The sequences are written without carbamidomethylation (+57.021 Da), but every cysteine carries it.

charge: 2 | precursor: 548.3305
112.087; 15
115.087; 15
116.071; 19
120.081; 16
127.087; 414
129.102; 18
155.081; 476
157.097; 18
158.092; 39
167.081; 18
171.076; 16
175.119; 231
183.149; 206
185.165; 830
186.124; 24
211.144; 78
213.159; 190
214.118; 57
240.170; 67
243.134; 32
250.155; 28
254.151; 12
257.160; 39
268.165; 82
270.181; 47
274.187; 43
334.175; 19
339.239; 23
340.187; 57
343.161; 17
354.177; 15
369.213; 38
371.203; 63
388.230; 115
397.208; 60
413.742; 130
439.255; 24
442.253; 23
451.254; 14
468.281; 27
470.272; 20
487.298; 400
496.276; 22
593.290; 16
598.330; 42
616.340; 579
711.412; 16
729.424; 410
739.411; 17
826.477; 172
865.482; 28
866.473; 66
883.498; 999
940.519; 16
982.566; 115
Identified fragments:
175.119 → y1
274.187 → y2
388.230 → y3
487.298 → y4
616.340 → y5
729.424 → y6
826.477 → y7
413.742 → y7++
883.498 → y8
442.253 → y8++
982.566 → y9
213.159 → b2
270.181 → b3
158.092 → y1-NH3
257.160 → y2-NH3
371.203 → y3-NH3
470.272 → y4-NH3
598.330 → y5-H2O
711.412 → y6-H2O
865.482 → y8-H2O
866.473 → y8-NH3
185.165 → a2
127.087 → int(GP-CO)
129.102 → int(VG-CO)
155.081 → int(GP)
157.097 → int(VG)
183.149 → int(PL-CO)
186.124 → int(VN-CO)
211.144 → int(PL)
214.118 → int(VN)
243.134 → int(LE)
254.151 → int(VGP)
268.165 → int(GPL)
340.187 → int(PLE)
343.161 → int(EVN)
397.208 → int(GPLE)
439.255 → int(PLEV)
112.087 → imm R-NH3
Best candidate: IVGPLEVNVR, 0.99
PTMs: none; Molecular formula: C49H86N14O14; Calculated mass: 1094.6448 Da; Mass error: +1.5 ppm; Share of listed intensity explained: 94%; Cleavages seen: 9 of 9; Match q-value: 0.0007; Protein: Cartilage intermediate layer protein 1 (CILP, O75339)

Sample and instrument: organism=Homo sapiens. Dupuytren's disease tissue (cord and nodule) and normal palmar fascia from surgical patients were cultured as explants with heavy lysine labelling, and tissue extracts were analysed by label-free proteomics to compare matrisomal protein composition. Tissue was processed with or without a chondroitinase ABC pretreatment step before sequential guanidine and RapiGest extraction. Recorded for this sample: material: normal palmar fascia explant tissue; clinical group: normal (carpal tunnel surgery control). Enzyme: trypsin. Run on Q Exactive.